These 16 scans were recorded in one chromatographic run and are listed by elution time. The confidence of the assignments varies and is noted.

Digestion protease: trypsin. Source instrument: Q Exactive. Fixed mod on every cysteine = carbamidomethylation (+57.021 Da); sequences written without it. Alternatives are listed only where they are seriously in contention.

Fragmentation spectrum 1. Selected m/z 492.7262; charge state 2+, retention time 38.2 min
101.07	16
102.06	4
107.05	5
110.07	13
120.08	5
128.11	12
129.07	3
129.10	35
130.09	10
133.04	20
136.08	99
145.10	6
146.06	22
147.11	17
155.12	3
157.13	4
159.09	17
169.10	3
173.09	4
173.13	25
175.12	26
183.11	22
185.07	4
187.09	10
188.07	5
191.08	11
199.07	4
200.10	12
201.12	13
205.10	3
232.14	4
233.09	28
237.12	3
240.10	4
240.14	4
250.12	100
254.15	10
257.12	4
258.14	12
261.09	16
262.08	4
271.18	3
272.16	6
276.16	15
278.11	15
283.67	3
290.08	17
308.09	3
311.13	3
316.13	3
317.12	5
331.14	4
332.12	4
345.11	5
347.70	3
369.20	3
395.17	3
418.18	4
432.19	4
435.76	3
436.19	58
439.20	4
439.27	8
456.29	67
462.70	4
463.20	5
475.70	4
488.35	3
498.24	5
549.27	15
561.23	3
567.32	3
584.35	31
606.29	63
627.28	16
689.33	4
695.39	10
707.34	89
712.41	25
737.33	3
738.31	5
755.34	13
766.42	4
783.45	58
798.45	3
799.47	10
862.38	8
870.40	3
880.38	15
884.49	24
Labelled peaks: none
Interpretation: unidentified

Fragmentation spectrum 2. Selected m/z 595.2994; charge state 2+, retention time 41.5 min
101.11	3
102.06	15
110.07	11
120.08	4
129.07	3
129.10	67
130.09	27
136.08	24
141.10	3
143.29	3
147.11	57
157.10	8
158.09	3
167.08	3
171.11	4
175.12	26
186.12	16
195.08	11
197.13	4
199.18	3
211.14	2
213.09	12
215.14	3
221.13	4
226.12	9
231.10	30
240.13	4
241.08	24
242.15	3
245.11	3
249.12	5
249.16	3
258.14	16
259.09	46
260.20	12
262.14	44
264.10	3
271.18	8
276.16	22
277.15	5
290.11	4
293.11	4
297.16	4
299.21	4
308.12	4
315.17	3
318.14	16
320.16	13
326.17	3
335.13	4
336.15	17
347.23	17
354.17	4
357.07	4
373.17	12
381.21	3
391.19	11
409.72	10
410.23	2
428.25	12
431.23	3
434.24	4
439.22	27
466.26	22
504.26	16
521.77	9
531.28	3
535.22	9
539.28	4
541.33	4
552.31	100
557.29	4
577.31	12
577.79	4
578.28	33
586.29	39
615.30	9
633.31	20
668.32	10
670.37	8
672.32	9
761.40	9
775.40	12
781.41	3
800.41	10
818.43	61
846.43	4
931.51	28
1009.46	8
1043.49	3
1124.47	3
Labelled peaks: none
Interpretation: no confident match

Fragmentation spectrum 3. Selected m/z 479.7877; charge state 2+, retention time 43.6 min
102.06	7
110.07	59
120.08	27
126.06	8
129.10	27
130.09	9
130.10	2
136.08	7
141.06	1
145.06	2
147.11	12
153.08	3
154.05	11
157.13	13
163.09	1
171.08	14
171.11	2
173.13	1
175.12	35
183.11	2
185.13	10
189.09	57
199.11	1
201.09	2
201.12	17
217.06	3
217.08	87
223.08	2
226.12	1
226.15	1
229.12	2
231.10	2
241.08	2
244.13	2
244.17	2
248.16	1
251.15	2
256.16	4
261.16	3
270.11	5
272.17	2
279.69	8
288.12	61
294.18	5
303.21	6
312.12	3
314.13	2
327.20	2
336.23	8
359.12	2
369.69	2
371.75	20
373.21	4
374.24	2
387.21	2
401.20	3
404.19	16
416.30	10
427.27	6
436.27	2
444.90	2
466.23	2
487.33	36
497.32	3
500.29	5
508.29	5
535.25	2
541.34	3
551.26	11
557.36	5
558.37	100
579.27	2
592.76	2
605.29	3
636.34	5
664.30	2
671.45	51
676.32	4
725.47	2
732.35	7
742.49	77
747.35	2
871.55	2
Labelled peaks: none
Interpretation: unknown

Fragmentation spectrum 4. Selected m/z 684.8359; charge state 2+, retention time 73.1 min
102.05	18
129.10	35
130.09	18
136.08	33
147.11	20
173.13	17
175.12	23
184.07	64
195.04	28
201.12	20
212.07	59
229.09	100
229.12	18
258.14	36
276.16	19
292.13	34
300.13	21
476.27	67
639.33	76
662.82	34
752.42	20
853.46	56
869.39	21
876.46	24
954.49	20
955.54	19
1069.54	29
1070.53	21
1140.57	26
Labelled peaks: none
Interpretation: unknown

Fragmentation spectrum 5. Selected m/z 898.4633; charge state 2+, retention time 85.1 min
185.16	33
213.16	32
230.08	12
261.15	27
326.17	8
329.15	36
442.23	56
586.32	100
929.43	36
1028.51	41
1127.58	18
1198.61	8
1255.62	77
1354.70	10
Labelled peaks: none
Interpretation: none found

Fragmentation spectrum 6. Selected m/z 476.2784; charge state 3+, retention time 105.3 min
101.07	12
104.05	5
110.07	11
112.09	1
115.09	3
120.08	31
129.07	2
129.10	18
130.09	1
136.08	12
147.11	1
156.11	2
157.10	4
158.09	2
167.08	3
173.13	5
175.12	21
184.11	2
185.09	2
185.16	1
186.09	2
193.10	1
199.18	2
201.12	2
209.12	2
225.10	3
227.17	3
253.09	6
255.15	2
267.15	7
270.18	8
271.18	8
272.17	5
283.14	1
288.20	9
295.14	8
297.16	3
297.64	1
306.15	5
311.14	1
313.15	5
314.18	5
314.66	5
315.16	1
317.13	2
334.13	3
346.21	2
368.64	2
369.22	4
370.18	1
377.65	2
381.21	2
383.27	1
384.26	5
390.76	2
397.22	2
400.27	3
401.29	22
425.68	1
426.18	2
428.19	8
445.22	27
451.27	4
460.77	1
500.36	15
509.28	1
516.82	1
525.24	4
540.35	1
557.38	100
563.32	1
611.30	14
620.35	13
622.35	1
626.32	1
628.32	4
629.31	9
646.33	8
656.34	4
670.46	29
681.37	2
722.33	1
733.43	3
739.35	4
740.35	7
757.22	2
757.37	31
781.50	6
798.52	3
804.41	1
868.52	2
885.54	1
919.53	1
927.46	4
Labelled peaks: none
Interpretation: unidentified

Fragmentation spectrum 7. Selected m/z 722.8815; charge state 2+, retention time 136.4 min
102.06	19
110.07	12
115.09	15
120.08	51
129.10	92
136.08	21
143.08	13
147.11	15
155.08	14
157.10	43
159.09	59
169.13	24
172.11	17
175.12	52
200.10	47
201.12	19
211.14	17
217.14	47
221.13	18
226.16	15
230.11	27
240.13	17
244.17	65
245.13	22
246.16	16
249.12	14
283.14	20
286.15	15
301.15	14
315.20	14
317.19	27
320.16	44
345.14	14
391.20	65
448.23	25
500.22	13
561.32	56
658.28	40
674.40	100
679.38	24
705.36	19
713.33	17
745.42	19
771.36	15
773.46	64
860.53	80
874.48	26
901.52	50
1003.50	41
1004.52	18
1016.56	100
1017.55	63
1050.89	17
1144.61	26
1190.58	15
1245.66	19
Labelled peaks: 175.12: y1+ | 246.16: y2+ | 317.19: y3+ | 448.23: y4+ | 561.32: y5+ | 674.40: y6+ | 773.46: y7+ | 901.52: y8+ | 1016.56: y9+ | 1144.61: y10+ | 1245.66: y11+ | 200.10: b2+ | 301.15: b3+ | 771.36: b7+ | 283.14: b3-H2O+ | 172.11: a2+ | 345.14: internal-TQD
Interpretation: [Carbamyl]-GVTQDQVILMAAR (favoured)

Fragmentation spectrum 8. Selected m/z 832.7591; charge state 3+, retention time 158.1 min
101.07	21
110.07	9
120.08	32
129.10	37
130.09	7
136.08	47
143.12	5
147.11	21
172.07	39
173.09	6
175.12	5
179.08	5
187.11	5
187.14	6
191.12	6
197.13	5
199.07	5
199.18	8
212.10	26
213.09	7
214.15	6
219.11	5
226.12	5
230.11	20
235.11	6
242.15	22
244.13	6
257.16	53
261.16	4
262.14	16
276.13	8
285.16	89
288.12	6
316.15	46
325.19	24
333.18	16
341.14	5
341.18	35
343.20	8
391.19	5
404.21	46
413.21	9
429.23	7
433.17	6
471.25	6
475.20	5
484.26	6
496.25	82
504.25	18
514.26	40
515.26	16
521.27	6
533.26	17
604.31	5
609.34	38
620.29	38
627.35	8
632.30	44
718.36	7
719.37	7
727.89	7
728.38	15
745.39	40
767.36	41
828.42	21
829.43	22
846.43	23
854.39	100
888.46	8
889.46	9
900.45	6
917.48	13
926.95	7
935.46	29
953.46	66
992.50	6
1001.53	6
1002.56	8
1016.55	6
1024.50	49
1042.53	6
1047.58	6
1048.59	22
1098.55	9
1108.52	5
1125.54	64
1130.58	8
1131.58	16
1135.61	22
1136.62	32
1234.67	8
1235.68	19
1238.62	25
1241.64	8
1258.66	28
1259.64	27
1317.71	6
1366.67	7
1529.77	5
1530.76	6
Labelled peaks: 147.11: y1+ | 262.14: y2+ | 333.18: y3+ | 404.21: y4+ | 533.26: y5+ | 620.29: y6+ | 767.36: y7+ | 854.39: y8+ | 953.46: y9+ | 1024.50: y10+ | 1125.54: y11+ | 1238.62: y12+ | 1529.77: y14+ | 829.43: y15++ | 935.46: y17++ | 1042.53: y19++ | 172.07: b2+ | 285.16: b3+ | 413.21: b4+ | 514.26: b5+ | 627.35: b6+ | 484.26: b9++ | 1130.58: b10+ | 1258.66: b11+ | 129.10: y1-H2O+ | 130.09: y1-NH3+ | 244.13: y2-H2O+ | 316.15: y3-NH3+ | 1108.52: y11-NH3+ | 926.95: y17-NH3++ | 496.25: b5-H2O+ | 609.34: b6-H2O+ | 727.89: b13-H2O++ | 728.38: b13-NH3++ | 257.16: a3+ | 173.09: internal-TA | 187.11: internal-VS | 212.10: internal-QT-H2O | 213.09: internal-PD | 214.15: internal-IQ-CO | 230.11: internal-QT | 235.11: internal-SF | 242.15: internal-IQ | 288.12: internal-SEA | 325.19: internal-IQT-H2O | 341.18: internal-PDK | 343.20: internal-IQT | 504.25: internal-PDKY | 632.30: internal-PDKYQ | 745.39: internal-PDKYQI | 101.07: Q immonium | 120.08: F immonium | 136.08: Y immonium | 1530.76: y14+ M+1
Interpretation: [Carbamyl]-GAIQTLPDKYQITAVSFSEAADK (probable)
Modifications: carbamylation on the N-terminus
Elemental formula: C110H174N28O38
Theoretical neutral mass: 2495.2544 Da
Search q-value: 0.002

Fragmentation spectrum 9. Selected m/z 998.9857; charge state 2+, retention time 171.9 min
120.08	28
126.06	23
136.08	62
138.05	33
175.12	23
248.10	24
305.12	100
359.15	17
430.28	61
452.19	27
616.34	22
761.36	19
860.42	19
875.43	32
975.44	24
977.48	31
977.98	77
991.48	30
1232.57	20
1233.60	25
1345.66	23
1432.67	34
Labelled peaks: 175.12: y1+ | 430.28: y4+ | 616.34: y6+ | 860.42: y8+ | 975.44: y9+ | 1232.57: y11+ | 1345.66: y12+ | 1432.67: y13+ | 875.43: y16++ | 248.10: b2+ | 305.12: b3+ | 452.19: b4+ | 120.08: F immonium
Interpretation: [Carbamyl]-GFGFLSLEKDEDADAAIR (probable)
Modifications: carbamylation on the N-terminus
Elemental formula: C87H133N23O31
Theoretical neutral mass: 1995.9538 Da
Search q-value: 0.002

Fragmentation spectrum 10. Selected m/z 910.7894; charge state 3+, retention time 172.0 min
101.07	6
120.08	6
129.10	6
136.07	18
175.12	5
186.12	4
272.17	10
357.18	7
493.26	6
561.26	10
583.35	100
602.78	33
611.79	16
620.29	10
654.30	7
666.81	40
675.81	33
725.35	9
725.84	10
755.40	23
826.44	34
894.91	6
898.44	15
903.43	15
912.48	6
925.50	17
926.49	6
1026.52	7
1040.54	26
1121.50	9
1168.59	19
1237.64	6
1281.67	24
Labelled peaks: 175.12: y1+ | 272.17: y2+ | 583.35: y5+ | 755.40: y7+ | 826.44: y8+ | 925.50: y9+ | 1040.54: y10+ | 1168.59: y11+ | 1281.67: y12+ | 1237.64: y23++ | 493.26: b4+ | 1121.50: b10+ | 561.26: b10++ | 611.79: b11++ | 675.81: b12++ | 725.35: b13++ | 903.43: b16++ | 602.78: b11-H2O++ | 666.81: b12-H2O++ | 894.91: b16-NH3++ | 357.18: internal-LQD | 101.07: Q immonium | 120.08: F immonium
Interpretation: [Carbamyl]-NVVHHSAGEFTQVLQDVAGDPTLPR (favoured)

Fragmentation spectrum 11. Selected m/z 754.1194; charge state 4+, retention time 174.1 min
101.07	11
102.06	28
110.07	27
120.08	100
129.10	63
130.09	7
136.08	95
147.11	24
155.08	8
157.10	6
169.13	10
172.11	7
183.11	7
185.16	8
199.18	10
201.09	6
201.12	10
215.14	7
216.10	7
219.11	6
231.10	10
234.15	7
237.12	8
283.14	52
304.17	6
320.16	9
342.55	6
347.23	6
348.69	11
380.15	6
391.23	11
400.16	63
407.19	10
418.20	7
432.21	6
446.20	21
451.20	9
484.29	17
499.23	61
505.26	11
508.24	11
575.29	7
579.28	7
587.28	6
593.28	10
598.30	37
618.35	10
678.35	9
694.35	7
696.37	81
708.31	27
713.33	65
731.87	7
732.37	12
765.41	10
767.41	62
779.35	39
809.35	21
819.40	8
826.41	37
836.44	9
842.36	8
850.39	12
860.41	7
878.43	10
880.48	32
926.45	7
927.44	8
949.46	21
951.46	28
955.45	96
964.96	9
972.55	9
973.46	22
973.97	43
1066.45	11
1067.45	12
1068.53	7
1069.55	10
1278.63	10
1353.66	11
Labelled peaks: 147.11: y1+ | 347.23: y3+ | 484.29: y4+ | 696.37: y6+ | 348.69: y6++ | 767.41: y7+ | 418.20: y11+++ | 1353.66: y12+ | 973.46: y17++ | 400.16: b3+ | 499.23: b4+ | 598.30: b5+ | 713.33: b6+ | 826.41: b7+ | 955.45: b8+ | 1068.53: b9+ | 129.10: y1-H2O+ | 130.09: y1-NH3+ | 678.35: y6-H2O+ | 964.96: y17-NH3++ | 155.08: internal-PG | 183.11: internal-TV-H2O | 201.12: internal-TV | 231.10: internal-TD[Methyl] | 283.14: internal-PGQ | 446.20: internal-PGQY | 451.20: internal-PDHT | 101.07: Q immonium | 102.06: E immonium | 110.07: H immonium | 120.08: F immonium | 136.08: Y immonium | 973.97: y17++ M+1
Interpretation: DFHVVDIELPGQYFTD[Methyl]QEVAPDHTVK (uncertain); DFHVVDIELPGQYFTDQE[Methyl]VAPDHTVK (outside chance)
Same sequence; the site is what is uncertain.

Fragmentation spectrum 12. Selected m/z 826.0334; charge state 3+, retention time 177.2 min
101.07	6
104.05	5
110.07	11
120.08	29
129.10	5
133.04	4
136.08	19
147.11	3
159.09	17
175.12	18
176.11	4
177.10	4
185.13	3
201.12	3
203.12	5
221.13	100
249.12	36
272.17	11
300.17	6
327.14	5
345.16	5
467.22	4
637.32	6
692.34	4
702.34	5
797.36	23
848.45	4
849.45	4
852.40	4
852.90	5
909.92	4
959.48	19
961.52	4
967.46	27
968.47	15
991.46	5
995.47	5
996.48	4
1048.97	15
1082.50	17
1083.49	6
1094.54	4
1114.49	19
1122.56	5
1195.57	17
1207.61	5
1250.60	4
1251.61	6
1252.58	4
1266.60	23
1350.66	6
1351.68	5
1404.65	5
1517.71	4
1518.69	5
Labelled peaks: 175.12: y1+ | 467.22: y3+ | 637.32: y5+ | 797.36: y6+ | 967.46: y8+ | 1082.50: y9+ | 1195.57: y10+ | 1266.60: y11+ | 702.34: y12++ | 1518.69: y13+ | 852.90: y15++ | 909.92: y16++ | 1114.49: y19++ | 249.12: b2+ | 221.13: a2+ | 185.13: internal-AL | 104.05: M immonium | 110.07: H immonium | 120.08: F immonium | 133.04: C(cam) immonium | 136.08: Y immonium
Interpretation: TFM[Oxidation]DFNSVN[Deamidated]HALDGICGLYER (probable); TFM[Oxidation]DFN[Deamidated]SVNHALDGICGLYER (outside chance)
Same sequence; the site is what is uncertain.
Modifications: oxidation on M3 and deamidation on N9
Elemental formula: C107H158N28O36S2
Theoretical neutral mass: 2475.0835 Da

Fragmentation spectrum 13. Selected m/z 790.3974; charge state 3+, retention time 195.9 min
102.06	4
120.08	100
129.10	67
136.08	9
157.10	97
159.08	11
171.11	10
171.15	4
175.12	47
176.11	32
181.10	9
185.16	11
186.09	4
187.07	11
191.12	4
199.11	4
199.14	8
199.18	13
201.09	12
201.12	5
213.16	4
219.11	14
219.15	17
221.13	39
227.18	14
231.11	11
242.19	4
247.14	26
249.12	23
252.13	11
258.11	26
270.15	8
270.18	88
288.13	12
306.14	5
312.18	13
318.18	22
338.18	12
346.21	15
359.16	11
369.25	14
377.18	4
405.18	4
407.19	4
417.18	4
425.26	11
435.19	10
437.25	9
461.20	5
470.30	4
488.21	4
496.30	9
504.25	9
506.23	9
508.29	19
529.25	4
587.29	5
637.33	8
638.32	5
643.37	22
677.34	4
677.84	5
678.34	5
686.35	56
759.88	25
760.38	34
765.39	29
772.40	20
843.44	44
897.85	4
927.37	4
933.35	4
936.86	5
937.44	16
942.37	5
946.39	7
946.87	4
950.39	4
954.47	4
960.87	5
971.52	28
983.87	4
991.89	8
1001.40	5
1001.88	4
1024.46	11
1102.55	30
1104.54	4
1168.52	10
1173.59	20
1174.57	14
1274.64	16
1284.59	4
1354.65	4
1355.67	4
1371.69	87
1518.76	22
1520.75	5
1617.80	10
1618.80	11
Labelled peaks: none
Interpretation: unknown

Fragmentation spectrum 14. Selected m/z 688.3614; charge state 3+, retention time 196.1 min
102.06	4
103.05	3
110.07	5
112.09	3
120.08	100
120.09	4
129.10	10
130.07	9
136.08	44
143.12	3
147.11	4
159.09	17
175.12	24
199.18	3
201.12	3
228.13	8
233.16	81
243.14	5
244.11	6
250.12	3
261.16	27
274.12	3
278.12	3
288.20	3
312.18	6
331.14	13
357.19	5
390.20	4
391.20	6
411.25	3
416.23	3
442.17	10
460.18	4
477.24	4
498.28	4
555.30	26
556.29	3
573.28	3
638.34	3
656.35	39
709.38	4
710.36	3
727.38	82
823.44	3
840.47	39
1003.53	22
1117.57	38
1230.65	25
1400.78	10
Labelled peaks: none
Interpretation: unknown

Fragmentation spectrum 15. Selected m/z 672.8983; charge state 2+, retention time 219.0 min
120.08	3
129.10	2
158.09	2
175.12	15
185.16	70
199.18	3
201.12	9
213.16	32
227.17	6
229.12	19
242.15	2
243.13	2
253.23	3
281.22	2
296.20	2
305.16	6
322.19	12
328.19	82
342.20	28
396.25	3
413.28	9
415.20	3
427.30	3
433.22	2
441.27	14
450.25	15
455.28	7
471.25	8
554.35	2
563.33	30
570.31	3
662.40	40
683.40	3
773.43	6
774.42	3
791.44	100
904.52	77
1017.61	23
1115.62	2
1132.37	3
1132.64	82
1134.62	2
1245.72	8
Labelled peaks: none
Interpretation: no confident match

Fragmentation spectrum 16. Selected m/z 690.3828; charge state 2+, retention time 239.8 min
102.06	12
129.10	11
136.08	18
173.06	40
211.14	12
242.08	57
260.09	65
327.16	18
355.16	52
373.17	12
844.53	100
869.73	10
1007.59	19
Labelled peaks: 844.53: y7+ | 1007.59: y8+ | 173.06: b1+ | 260.09: b2+ | 373.17: b3+ | 129.10: y1-H2O+ | 242.08: b2-H2O+ | 355.16: b3-H2O+ | 211.14: internal-PL | 102.06: E immonium | 136.08: Y immonium
Interpretation: [Carbamyl]-ESLYPLLNFLK (uncertain)